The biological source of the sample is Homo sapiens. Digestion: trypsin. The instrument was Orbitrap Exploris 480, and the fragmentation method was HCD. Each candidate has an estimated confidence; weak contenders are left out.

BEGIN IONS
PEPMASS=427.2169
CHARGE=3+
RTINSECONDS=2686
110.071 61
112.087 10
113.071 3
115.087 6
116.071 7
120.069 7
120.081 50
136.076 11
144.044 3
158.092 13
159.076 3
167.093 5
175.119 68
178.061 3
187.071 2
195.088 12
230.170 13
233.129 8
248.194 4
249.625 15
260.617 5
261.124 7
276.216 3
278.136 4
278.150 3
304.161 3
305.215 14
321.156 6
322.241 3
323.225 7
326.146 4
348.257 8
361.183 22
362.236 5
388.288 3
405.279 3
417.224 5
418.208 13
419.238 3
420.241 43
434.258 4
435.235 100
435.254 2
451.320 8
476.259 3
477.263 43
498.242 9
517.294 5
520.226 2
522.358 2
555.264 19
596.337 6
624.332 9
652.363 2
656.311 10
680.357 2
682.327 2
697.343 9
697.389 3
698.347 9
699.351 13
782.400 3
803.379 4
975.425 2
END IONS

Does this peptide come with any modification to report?
Reportable modification: yes; a TMTpro tag on the N-terminus.

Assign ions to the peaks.
ion	m/z
y1	175.119
y2	304.161
y3	361.183
y4	498.242
y4^2	249.625
y5	555.264
y5^2	278.136
y6	656.311
y7	803.379
b1	362.236
b2	477.263
b3	624.332
b5	782.400
y1-NH3	158.092
a3	596.337
int. TG	159.076
int. GH-CO	167.093
int. GE	187.071
int. GH	195.088
immonium H	110.071
immonium R-NH3	112.087
immonium F	120.081
cleaved tag	305.215

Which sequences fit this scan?
1. [TMTpro]-GDFTGHGER | 99%

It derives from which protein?
Transcription factor 20 (TCF20, Q9UGU0), residues 734 to 742.

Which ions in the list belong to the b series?
b1, b2, b3 and b5.